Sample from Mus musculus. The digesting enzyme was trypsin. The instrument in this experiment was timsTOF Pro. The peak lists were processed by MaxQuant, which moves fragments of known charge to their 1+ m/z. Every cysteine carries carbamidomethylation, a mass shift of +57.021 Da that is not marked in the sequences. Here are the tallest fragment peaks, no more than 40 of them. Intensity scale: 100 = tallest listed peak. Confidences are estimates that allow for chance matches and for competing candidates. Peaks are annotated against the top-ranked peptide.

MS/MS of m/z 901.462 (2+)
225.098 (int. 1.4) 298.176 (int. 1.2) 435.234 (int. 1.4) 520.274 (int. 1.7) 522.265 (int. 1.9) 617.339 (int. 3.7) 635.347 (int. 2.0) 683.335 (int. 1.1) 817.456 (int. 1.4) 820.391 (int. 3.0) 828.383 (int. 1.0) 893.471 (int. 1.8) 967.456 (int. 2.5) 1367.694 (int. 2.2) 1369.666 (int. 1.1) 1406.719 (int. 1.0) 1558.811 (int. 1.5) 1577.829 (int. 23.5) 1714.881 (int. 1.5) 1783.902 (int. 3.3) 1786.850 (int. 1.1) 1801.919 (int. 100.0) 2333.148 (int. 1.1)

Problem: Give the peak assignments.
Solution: [(1801.919, "precursor"), (1577.829, "y14"), (617.339, "b6-H2O"), (820.391, "y7"), (967.456, "y8"), (1367.694, "y12"), (635.347, "b6"), (522.265, "b5"), (520.274, "y5"), (1714.881, "y15"), (435.234, "b4"), (817.456, "b8-H2O"), (225.098, "b2"), (298.176, "int. PLS"), (683.335, "y6")]

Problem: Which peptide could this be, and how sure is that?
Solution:
* SHPLSISIFHYGTSQK (0.99)